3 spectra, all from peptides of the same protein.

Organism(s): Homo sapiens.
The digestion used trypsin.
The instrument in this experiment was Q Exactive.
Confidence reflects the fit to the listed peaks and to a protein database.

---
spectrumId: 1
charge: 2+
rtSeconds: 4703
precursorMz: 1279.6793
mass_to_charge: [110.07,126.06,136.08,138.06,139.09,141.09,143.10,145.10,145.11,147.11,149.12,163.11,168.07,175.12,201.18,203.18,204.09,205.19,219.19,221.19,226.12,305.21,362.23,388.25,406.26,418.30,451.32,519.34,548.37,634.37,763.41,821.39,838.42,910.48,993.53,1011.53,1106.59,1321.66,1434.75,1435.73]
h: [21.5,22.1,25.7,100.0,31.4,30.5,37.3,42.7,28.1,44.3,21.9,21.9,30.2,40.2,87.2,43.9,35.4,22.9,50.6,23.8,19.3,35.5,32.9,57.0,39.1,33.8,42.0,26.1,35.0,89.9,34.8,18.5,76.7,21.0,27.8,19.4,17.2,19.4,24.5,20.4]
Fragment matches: y1+ +R 175.12 | y6+ 838.42 | y10+ 1321.66 | y11+ +I 1434.75 | b1+ +[+304.2054]-T 406.26 | b2+ +L 519.34 | b3+ +D 634.37 | b4+ +E 763.41 | b5+ +F 910.48 | b6+ +T 1011.53 | y6-NH3+ 821.39 | b6-H2O+ 993.53 | b7-H2O+ 1106.59 | imm(Y) 136.08 | intact tag 305.21
Candidate: [+304.2054]-TLDEFTIIQNLQPQYQFR - 0.99

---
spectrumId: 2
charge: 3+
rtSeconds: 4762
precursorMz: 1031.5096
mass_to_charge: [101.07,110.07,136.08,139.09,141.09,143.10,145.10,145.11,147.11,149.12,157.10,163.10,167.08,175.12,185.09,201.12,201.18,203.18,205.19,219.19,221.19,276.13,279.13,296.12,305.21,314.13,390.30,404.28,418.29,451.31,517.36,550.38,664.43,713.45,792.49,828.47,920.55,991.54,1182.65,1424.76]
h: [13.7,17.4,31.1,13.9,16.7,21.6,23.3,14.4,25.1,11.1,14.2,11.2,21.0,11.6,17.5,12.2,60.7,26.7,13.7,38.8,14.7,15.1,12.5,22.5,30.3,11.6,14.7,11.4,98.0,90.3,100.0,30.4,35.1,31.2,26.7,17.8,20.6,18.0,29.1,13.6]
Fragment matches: y1+ +K[+304.2054] 451.31 | y2+ +V 550.38 | y3+ +Y 713.45 | y4+ +D 828.47 | y5+ +Y 991.54 | b1+ +[+304.2054]-L 418.29 | b2+ +V 517.36 | b3+ +F 664.43 | b4+ +Q 792.49 | b5+ +Q 920.55 | b7+ +FD 1182.65 | b9+ +LE 1424.76 | a1+ 390.30 | internal-PS-CO 157.10 | internal-PS-H2O 167.08 | internal-PS 185.09 | internal-FQ 276.13 | internal-EPS-H2O 296.12 | internal-EPS 314.13 | imm(Q) 101.07 | imm(Y) 136.08 | intact tag 305.21
Candidate: [+304.2054]-LVFQQFDLEPSEGC[+57.0215]FYDYVK[+304.2054] - 0.90

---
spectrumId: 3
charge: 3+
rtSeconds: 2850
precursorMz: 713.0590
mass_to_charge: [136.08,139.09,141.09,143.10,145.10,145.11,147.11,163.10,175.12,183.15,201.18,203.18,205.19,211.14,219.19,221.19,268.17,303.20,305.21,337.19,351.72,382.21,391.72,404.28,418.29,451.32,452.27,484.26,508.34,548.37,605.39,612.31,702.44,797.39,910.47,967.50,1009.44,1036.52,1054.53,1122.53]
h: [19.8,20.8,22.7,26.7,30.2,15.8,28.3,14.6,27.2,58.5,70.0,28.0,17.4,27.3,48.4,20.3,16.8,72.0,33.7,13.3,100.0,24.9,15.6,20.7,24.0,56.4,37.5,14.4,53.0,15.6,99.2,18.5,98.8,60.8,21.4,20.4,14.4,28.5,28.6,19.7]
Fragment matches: y1+ +K[+304.2054] 451.32 | y2+ +G 508.34 | y3+ +P 605.39 | y3++ 303.20 | y4+ +P 702.44 | y4++ 351.72 | b2+ +[+304.2054]-FC[+57.0215] 612.31 | b4+ +GQ 797.39 | b5+ +L 910.47 | b6+ +G 967.50 | b7+ +S 1054.53 | b7-H2O+ 1036.52 | internal-PL-CO 183.15 | internal-PL 211.14 | internal-PLG 268.17 | internal-PLGN 382.21 | intact tag 305.21
Candidate: [+304.2054]-FC[+57.0215]GQLGSPLGNPPGK[+304.2054] - 0.99

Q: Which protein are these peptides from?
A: Complement C1r subcomponent (C1R, P00736).

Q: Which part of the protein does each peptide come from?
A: LVFQQFDLEPSEGCFYDYVK (58-77), FCGQLGSPLGNPPGK (88-102), TLDEFTIIQNLQPQYQFR (314-331).

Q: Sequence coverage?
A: 8% of the sequence (53 out of 705 residues).